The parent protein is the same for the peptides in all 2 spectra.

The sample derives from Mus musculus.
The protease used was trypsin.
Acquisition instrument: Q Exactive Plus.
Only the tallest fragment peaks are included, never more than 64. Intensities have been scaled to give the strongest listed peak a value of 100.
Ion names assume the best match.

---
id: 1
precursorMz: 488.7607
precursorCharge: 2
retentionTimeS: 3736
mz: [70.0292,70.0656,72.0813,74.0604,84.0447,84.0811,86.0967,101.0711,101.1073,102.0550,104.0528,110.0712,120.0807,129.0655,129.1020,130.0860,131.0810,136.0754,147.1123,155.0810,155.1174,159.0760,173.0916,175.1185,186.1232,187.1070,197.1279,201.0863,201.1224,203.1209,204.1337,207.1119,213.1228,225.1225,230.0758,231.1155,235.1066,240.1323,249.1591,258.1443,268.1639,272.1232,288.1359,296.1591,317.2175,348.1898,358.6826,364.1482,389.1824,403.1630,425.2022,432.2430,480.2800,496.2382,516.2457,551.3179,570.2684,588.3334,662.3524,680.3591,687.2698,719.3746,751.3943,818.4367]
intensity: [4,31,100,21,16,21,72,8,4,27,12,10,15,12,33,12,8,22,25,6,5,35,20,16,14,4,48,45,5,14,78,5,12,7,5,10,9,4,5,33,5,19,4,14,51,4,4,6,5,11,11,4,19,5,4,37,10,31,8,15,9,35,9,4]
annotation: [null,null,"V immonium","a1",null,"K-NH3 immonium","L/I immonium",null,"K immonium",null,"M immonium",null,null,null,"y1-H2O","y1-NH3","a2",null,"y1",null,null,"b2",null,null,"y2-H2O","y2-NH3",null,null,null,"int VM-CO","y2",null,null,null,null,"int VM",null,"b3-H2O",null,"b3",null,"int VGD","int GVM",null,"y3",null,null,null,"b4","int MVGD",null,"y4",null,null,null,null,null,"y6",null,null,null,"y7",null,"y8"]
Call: TGVMVGDIGK (0.99)

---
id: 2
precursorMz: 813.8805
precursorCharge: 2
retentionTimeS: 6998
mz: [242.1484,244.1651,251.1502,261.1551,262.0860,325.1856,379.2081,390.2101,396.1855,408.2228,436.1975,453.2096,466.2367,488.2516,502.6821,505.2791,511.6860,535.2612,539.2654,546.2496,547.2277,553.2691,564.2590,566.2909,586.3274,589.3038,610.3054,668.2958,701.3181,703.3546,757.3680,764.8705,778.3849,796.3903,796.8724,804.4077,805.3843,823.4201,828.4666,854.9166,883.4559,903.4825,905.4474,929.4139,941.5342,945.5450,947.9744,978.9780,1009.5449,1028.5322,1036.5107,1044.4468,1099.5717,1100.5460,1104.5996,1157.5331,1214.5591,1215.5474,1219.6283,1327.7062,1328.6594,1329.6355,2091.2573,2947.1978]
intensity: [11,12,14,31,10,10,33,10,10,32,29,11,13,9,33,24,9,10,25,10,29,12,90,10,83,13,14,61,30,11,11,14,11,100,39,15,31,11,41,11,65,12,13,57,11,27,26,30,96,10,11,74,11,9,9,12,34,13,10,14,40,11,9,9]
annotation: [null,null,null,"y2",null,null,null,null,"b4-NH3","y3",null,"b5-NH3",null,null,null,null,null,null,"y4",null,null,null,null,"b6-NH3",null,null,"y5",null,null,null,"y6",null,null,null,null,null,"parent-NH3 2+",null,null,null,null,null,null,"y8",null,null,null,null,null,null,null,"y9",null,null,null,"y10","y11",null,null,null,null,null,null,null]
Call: LGQNGLDN(deam)GFAMFNK (0.95)

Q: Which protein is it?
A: Peroxisomal acyl-coenzyme A oxidase 3 (Acox3, Q9EPL9).

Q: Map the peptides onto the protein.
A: TGVMVGDIGK (240-249), LGQNGLDNGFAMFNK (251-265).

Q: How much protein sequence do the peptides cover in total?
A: Sequence coverage is 4% (25 of 700 residues).